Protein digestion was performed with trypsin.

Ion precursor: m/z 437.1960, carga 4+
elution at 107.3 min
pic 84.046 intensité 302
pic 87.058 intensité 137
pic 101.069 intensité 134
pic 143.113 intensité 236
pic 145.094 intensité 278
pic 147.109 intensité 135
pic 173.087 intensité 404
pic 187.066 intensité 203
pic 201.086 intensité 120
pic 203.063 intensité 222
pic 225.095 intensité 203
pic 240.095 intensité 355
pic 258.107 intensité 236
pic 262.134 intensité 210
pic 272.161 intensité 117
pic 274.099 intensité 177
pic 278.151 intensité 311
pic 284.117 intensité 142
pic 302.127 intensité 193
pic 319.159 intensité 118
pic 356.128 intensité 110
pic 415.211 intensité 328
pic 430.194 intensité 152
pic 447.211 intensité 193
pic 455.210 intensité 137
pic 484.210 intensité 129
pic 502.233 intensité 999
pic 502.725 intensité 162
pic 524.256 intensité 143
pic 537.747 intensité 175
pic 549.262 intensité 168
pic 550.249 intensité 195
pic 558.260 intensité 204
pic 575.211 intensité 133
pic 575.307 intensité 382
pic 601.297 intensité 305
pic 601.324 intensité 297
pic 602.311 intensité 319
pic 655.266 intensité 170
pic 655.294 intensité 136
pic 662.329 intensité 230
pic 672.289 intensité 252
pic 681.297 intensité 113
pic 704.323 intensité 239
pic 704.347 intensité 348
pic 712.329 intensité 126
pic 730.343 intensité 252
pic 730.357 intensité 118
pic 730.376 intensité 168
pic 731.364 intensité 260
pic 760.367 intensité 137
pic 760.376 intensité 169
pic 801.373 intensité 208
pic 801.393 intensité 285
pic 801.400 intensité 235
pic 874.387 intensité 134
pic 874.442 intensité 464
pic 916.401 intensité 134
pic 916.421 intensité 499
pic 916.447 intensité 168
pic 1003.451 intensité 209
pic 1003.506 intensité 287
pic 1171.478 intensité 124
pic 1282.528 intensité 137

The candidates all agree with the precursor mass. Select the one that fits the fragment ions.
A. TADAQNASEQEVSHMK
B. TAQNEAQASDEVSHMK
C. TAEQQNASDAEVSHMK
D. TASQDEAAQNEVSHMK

Result: C, TAEQQNASDAEVSHMK. How many b and y ions match? 6 for A, 6 for B, 12 for C and 4 for D.

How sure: high
Peak annotations:
278.151  y2 +MK
415.211  y3 +H
601.324  y5 +VS
730.357  y6 +E
801.393  y7 +A
916.421  y8 +D
1003.451  y9 +S
502.233  y9(2+)
537.747  y10(2+) +A
430.194  b4
558.260  b5 +Q
672.289  b6 +N
655.266  b6-NH3
455.210  int(VSHM)